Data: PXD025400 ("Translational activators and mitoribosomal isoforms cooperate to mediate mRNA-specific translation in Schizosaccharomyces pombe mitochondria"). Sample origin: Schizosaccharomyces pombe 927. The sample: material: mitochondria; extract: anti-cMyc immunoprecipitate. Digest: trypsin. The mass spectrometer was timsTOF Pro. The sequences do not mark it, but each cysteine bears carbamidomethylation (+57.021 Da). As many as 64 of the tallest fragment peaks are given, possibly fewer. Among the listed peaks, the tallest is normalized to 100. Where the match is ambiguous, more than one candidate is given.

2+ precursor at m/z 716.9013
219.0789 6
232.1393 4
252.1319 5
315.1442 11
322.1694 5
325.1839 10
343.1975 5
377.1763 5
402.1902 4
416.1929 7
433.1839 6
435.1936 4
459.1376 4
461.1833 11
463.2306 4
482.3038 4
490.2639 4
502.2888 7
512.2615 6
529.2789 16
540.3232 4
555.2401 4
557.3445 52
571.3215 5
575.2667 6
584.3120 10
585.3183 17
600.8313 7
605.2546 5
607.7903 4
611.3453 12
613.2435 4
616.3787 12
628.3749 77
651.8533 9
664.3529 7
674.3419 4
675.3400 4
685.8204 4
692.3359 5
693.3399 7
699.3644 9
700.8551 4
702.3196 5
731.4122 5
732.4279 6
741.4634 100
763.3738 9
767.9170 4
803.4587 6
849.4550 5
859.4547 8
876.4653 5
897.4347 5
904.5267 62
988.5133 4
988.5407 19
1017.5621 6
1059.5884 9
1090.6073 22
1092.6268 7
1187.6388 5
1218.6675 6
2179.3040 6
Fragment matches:
| m/z | ion |
|---|---|
| 557.3445 | y_5 |
| 628.3749 | y_6 |
| 741.4634 | y_7 |
| 904.5267 | y_8 |
| 1090.6073 | y_9 |
| 1218.6675 | y_10 |
| 343.1975 | b_3 |
| 529.2789 | b_4 |
| 692.3359 | b_5 |
| 876.4653 | b_7 |
| 611.3453 | y_6-NH3 |
| 600.8313 | y_10-H2O(2+) |
| 651.8533 | y_11-NH3(2+) |
| 325.1839 | b_3-H2O |
| 315.1442 | QW internal |
| 416.1929 | TQW internal |
First choice: LTQWYIAPTAIR (0.99)
Modified residues: none
Formula: C68H105N17O17
Calculated mass: 1431.7874 Da
Precursor mass error: +0.4 ppm
Share of listed intensity explained: 58%
Protein: Probable acetyl-coenzyme A synthetase (SPCC191.02c, P78773)
Location: 360-371
Organism: Schizosaccharomyces pombe
Observed mass: 1431.788 Da
Residues the ladder does not order: L1-T2, P8-R12